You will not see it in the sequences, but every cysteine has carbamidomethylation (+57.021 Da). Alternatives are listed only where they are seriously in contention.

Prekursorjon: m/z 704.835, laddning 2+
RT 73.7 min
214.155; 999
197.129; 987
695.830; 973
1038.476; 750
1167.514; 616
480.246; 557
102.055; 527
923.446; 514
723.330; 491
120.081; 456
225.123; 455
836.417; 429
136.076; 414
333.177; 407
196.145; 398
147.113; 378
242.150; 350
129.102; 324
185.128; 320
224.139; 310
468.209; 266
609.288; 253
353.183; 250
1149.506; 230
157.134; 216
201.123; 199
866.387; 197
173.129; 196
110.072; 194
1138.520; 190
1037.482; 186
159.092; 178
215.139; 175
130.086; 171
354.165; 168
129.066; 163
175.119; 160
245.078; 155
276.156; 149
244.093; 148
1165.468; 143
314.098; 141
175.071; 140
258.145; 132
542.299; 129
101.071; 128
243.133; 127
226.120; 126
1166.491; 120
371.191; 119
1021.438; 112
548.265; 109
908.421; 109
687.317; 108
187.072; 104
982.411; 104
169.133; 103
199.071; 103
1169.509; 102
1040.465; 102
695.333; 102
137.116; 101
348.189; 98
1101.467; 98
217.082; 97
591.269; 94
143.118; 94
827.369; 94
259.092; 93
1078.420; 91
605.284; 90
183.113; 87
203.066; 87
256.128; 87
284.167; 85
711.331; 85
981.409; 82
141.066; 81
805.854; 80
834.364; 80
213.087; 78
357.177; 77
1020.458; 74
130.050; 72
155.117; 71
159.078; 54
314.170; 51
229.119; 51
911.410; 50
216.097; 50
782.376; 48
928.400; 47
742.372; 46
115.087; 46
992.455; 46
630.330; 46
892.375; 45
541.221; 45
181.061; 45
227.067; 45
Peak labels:
ion	m/z
a1	101.071
Imm-E	102.055
Imm-F	120.081
y1-H2O	129.102
y1-NH3	130.086
y1	147.113
internal GE-CO	159.078
internal SL-CO	173.129
internal N(deam)S-CO	175.071
internal SL-H2O	183.113
internal GE	187.072
internal SL	201.123
internal N(deam)S	203.066
a2	214.155
internal LE-CO	215.139
internal NE-CO	216.097
internal EN(deam)-CO	217.082
b2-H2O	224.139
b2-NH3	225.123
internal EN(deam)-H2O	227.067
b2	242.150
internal LE	243.133
internal NE	244.093
internal EN(deam)	245.078
y2-H2O	258.145
y2	276.156
y3	333.177
b3-H2O	353.183
b3-NH3	354.165
internal LNE	357.177
b3	371.191
b4-H2O	468.209
y4	480.246
y5	609.288
prec-H2O²⁺	695.830
y6	723.330
y7	836.417
b8-H2O	911.410
y8	923.446
y9-H2O	1020.458
y9-NH3	1021.438
y9	1038.476
y10-H2O	1149.506
y10	1167.514
Best hit: QLEN(deam)SLNEFGEK [firm]
Matched intensity: 63%
Cleavages seen: 10 of 11
Protein: Threonine--tRNA ligase 1, cytoplasmic (TARS1, P26639)
Protein positions: 518-529
Precursor neutral mass: 1407.655 Da

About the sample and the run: organism=Homo sapiens. Sample conditions: material: formalin-fixed paraffin-embedded tumor tissue; clinical group: diffuse large B-cell lymphoma; mixed: patient tumor and super-SILAC cell line standard; extract: tryptic peptides, strong anion exchange fractionation. Proteolysis: trypsin. Which fragmentation method? HCD.